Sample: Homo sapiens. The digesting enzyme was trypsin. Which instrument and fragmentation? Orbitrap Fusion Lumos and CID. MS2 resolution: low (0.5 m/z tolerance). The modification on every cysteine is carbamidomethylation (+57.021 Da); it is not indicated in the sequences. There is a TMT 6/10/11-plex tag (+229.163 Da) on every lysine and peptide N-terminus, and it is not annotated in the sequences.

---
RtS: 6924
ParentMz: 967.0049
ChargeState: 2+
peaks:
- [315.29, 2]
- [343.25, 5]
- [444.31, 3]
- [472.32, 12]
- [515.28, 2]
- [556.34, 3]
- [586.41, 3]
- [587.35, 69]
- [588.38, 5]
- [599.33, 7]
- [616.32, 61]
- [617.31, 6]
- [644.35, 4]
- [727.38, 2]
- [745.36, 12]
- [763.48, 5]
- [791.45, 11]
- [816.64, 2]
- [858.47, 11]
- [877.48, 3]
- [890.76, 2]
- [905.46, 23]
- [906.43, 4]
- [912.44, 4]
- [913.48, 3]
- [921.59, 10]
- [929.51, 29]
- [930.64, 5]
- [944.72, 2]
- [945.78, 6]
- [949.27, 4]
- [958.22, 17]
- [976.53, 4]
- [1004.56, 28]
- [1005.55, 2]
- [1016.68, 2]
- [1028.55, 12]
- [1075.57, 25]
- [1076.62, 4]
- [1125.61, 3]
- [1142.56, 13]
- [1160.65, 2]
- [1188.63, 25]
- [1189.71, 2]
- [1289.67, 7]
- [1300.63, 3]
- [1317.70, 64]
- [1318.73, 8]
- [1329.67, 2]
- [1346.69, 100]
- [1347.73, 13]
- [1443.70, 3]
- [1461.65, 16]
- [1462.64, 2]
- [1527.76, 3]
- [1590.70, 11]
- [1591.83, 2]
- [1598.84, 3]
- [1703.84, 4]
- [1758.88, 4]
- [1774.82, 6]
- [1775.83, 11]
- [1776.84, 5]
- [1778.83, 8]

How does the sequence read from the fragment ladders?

For the precursor at m/z 967.0049 in charge state 2+, the neutral mass is 1931.995 Da.

y ladder from the C-terminus, baseline water + proton = 19.018:
y? 616.32: +597.30 = unidentified residues
y? 745.36: +129.04 = E
y? 858.47: +113.11 = L/I
y? 929.51: +71.04 = A
y? 1028.55: +99.04 = V
y? 1142.56: +114.01 = N
y? 1346.69: +204.13 = a gap that could be F + G, or G + M(+15.99)
y? 1461.65: +114.96 = D
y? 1590.70: +129.05 = E
From: last y ion; to: whole peptide (MH+); difference: 342.30 = L/I with the terminal +229.16

Start at 1.007 (a proton) and follow the b series from the N-terminus:
b1 343.25: +342.24 = L/I with the terminal +229.16
b2 472.32: +129.07 = E
b3 587.35: +115.03 = D
b4 644.35: +57.00 = G
b5 791.45: +147.10 = F
b6 905.46: +114.01 = N
b7 1004.56: +99.10 = V
b8 1075.57: +71.01 = A
b9 1188.63: +113.06 = L/I
b10 1317.70: +129.07 = E
b12 1527.76: +210.06 = a gap that could be L/I + P
b13 1598.84: +71.08 = A
b14 1758.88: +160.04 = C(+57.02)
Mass difference, last b ion to MH+ minus H2O: 156.11 = R

These steps get as far as LEDGFNVALE{210.06}ACR, leaving the gaps open. L = Leu or Ile.

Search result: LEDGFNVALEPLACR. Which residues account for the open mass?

Gap 210.06 -> PL (210.137)
The peptide's calculated mass is 1931.998 Da.

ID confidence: 99%
Identified fragments: 315.29 a(1) | 343.25 b(1) | 444.31 a(2) | 472.32 b(2) | 587.35 b(3) | 588.38 b(3) isotope | 599.33 y(5)-NH3 | 616.32 y(5) | 617.31 y(5) isotope | 644.35 b(4) | 727.38 y(6)-H2O | 745.36 y(6) | 763.48 a(5) | 791.45 b(5) | 858.47 y(7) | 877.48 a(6) | 905.46 b(6) | 906.43 b(6) isotope | 912.44 y(8)-NH3 | 913.48 y(8)-NH3 isotope | 929.51 y(8) | 930.64 y(8) isotope | 958.22 prec-H2O 2+ | 976.53 a(7) | 1004.56 b(7) | 1005.55 b(7) isotope | 1028.55 y(9) | 1075.57 b(8) | 1076.62 b(8) isotope | 1125.61 y(10)-NH3 | 1142.56 y(10) | 1160.65 a(9) | 1188.63 b(9) | 1189.71 b(9) isotope | 1300.63 b(10)-NH3 | 1317.70 b(10) | 1318.73 b(10) isotope | 1329.67 y(12)-NH3 | 1346.69 y(12) | 1347.73 y(12) isotope | 1443.70 y(13)-H2O | 1461.65 y(13) | 1462.64 y(13) isotope | 1527.76 b(12) | 1590.70 y(14) | 1591.83 y(14) isotope | 1598.84 b(13) | 1758.88 b(14)